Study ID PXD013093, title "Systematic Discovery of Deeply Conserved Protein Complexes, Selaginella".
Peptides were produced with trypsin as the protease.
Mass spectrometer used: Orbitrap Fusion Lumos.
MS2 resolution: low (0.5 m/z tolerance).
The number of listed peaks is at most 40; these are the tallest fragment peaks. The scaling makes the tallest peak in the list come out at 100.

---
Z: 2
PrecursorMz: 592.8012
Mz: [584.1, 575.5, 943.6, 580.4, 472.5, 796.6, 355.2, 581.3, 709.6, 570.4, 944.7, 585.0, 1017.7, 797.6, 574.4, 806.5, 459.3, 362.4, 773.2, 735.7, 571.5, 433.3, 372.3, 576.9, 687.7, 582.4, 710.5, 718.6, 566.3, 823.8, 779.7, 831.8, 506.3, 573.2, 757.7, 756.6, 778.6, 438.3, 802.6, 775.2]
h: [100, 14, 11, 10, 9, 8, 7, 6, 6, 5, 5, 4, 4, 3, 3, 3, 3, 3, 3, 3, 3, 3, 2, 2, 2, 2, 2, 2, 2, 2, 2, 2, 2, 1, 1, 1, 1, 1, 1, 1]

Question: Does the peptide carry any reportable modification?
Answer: Negative.

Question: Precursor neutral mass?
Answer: Subtract 1.00728 from the m/z and multiply the result by 2: 1183.588 Da.

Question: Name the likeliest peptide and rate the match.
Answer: QIFSEFAGGTK
Conf.: 99%

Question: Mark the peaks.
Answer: 362.4 y4+ | 433.3 y5+ | 580.4 y6+ | 709.6 y7+ | 796.6 y8+ | 943.6 y9+ | 472.5 y9++ | 372.3 b3-NH3+ | 459.3 b4-NH3+ | 806.5 b7-NH3+ | 584.1 prec-H2O++ | 710.5 y7+ 13C | 797.6 y8+ 13C | 944.7 y9+ 13C

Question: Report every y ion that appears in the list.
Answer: y4, y5, y6, y7, y8 and y9.

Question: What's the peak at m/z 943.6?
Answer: The peak at m/z 943.6 is the ion y9+, which here means the last 9 residues (FSEFAGGTK), charge 1+.